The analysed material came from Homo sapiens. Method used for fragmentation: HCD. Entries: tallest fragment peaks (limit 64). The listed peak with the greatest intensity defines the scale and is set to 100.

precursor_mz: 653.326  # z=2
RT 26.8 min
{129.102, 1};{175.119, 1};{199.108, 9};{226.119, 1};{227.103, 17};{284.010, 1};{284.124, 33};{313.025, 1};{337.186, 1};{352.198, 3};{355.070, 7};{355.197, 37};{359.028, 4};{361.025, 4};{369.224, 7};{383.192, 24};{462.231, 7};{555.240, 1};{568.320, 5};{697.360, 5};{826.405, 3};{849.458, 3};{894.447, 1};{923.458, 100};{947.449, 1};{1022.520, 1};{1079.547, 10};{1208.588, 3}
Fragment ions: 175.119 y1 +R; 369.224 y3 +PP; 568.320 y5 +AQ; 697.360 y6 +E; 826.405 y7 +E; 923.458 y8 +P; 462.231 y8++; 1022.520 y9 +V; 1079.547 y10 +G; 1208.588 y11 +E; 227.103 b2 +PE; 284.124 b3 +G; 383.192 b4 +V; 352.198 y3-NH3; 199.108 a2; 355.197 a4; 226.119 int. QP; 555.240 int. PEEAQ
Ranking:
1. PEGVPEEAQPPR	confident
Elemental formula: C56H88N16O20 | Matched intensity: 92% | Taxon: Homo sapiens | Neutral mass: 1304.637 Da | Residues whose order the peaks leave open: A8-Q9